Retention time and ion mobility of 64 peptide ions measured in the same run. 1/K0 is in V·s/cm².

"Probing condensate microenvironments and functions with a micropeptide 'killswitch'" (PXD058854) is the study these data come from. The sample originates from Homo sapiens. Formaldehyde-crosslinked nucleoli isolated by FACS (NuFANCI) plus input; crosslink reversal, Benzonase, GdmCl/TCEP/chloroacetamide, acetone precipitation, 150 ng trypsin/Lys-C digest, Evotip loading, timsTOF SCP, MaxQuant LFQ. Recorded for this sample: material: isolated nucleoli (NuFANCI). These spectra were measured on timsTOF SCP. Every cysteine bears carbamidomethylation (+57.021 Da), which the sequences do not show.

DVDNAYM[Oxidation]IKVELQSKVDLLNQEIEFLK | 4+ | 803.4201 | 59.6 min | 0.998
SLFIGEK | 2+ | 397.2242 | 27.7 min | 0.736
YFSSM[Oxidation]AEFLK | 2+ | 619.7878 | 34.1 min | 0.932
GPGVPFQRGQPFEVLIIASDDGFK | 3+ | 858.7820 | 56.3 min | 0.999
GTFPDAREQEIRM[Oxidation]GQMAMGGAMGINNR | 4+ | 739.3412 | 40.3 min | 0.975
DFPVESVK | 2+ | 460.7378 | 26.5 min | 0.811
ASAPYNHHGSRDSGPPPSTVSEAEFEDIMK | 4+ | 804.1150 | 34.5 min | 0.890
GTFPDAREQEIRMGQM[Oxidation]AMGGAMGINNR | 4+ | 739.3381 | 36.7 min | 0.962
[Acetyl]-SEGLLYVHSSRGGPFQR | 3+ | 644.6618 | 23.8 min | 0.864
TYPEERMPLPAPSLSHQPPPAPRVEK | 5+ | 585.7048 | 33.1 min | 0.895
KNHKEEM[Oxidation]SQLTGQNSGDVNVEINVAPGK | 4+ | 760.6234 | 26.0 min | 0.818
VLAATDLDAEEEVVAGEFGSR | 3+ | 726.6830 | 48.2 min | 0.999
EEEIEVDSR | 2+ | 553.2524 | 16.8 min | 0.855
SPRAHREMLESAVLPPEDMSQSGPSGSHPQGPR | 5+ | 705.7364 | 27.7 min | 0.953
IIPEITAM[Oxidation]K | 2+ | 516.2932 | 27.8 min | 0.846
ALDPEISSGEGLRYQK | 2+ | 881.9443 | 28.0 min | 1.153
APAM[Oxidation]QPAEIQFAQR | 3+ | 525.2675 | 27.4 min | 0.816
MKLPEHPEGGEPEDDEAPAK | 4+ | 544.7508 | 19.4 min | 0.878
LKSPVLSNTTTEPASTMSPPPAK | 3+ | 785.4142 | 29.6 min | 0.943
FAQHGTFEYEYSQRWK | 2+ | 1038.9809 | 28.4 min | 1.258
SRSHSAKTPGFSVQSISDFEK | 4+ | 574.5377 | 31.8 min | 0.854
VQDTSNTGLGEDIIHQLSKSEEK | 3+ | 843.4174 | 40.1 min | 0.985
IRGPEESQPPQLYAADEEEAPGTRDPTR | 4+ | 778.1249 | 27.5 min | 0.968
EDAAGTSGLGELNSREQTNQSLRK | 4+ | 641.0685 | 21.8 min | 0.906
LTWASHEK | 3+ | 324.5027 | 15.2 min | 0.664
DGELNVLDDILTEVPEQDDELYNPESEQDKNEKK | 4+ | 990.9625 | 57.0 min | 1.069
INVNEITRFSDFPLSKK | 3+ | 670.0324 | 42.4 min | 0.924
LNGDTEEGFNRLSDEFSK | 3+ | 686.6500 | 35.5 min | 0.846
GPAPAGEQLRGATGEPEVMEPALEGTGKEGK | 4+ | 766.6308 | 31.7 min | 1.020
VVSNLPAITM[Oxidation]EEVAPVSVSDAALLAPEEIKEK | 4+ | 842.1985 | 52.1 min | 1.081
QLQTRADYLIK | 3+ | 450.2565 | 25.9 min | 0.770
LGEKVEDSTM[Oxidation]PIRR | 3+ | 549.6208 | 15.8 min | 0.823
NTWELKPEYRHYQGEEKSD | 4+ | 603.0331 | 22.4 min | 0.876
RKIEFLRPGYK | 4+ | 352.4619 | 19.8 min | 0.715
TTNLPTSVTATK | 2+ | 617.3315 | 21.9 min | 0.906
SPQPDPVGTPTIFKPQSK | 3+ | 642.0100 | 32.2 min | 0.831
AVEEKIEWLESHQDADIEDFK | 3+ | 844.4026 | 39.9 min | 0.989
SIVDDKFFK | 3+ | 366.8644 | 31.8 min | 0.724
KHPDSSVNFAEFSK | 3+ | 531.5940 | 25.0 min | 0.780
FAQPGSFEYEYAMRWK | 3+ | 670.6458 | 41.1 min | 0.906
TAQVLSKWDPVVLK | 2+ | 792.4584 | 40.5 min | 1.086
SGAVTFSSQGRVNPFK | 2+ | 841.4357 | 30.1 min | 1.116
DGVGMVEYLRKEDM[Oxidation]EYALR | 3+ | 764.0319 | 40.8 min | 0.998
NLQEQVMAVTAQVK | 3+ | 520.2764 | 41.6 min | 0.815
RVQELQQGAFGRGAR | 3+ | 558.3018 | 17.1 min | 0.845
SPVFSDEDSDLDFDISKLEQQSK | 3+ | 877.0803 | 47.0 min | 1.065
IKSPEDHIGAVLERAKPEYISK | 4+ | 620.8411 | 32.1 min | 0.866
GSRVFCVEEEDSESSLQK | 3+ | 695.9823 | 25.9 min | 0.872
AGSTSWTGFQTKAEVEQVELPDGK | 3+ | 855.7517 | 38.9 min | 0.966
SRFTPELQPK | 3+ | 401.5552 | 21.0 min | 0.745
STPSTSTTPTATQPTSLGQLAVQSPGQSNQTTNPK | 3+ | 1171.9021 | 34.5 min | 1.135
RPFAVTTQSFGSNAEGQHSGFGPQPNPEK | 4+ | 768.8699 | 30.7 min | 0.974
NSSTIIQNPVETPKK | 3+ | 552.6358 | 23.5 min | 0.816
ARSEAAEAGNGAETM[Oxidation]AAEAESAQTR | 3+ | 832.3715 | 26.0 min | 0.938
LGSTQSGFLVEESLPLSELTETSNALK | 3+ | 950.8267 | 59.1 min | 1.140
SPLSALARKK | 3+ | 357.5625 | 17.2 min | 0.653
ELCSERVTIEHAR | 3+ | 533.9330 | 17.2 min | 0.802
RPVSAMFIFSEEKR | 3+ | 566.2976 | 35.6 min | 0.879
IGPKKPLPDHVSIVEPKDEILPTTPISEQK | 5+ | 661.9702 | 36.8 min | 0.954
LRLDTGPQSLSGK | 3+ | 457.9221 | 25.0 min | 0.726
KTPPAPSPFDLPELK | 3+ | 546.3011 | 41.9 min | 0.774
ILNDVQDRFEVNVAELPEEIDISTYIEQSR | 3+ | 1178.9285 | 59.7 min | 1.136
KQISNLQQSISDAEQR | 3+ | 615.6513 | 25.1 min | 0.884
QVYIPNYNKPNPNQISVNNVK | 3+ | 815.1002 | 33.0 min | 0.940